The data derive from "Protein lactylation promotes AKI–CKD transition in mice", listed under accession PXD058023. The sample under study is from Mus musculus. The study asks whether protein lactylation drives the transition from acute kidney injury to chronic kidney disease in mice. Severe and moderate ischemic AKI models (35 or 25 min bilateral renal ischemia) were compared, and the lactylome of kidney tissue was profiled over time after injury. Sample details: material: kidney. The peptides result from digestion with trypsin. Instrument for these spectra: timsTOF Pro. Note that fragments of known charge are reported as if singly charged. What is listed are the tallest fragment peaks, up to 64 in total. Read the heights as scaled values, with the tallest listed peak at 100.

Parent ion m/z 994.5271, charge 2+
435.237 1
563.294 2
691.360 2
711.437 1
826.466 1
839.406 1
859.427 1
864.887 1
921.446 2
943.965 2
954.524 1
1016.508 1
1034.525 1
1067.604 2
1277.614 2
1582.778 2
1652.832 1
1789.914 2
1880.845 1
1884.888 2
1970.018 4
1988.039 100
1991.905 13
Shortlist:
* VVLNK(hib)ADQIETQQLM(ox)R	40%
Explained peaks:
y3	435.24
y4	563.29
y5	691.36
b6	711.44
b7	826.47
y7	921.45
b8	954.52
y8-H2O	1016.51
y8	1034.53
b9	1067.60
y10	1277.61
y14	1789.91
precursor	1988.04